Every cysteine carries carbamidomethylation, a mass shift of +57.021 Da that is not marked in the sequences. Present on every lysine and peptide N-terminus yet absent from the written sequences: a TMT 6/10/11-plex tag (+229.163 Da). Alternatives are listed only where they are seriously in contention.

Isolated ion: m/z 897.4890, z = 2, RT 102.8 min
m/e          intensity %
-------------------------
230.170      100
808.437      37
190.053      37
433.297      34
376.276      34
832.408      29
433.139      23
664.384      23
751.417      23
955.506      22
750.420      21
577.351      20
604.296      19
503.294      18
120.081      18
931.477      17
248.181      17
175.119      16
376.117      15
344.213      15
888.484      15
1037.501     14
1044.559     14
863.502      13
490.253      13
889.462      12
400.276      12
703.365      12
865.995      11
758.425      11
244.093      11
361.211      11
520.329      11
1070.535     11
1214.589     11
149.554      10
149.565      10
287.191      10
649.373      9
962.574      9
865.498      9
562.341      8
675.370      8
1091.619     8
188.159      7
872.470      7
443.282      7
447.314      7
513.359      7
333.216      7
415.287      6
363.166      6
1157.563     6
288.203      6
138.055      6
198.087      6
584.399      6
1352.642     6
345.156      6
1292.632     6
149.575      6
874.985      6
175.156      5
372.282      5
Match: MENVEVITSEGK
Conf.: 0.99
Molecular formula: C71[13C]8H134N16[15N]2O26S; Calculated mass: 1792.9646 Da; Mass error: -0.7 ppm; Bonds covered: 11 of 11; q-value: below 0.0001; Observed mass: 1792.963 Da; Residues the ladder does not order: none
Assigned peaks: 376.276 = y1, 433.297 = y2, 562.341 = y3, 649.373 = y4, 750.420 = y5, 863.502 = y6, 962.574 = y7, 1091.619 = y8, 361.211 = b1, 490.253 = b2, 604.296 = b3, 703.365 = b4, 832.408 = b5, 931.477 = b6, 1044.559 = b7, 415.287 = y2-H2O, 333.216 = a1, 675.370 = a4, 888.484 = precursor-H2O++, 230.170 = intact tag

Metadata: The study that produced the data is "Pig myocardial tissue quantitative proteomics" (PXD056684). Organism of origin: Sus scrofa domesticus. Sample conditions: strain: Large White; material: myocardial tissue. Proteolytic enzyme: trypsin. Instrument = Orbitrap Fusion; fragmentation = HCD.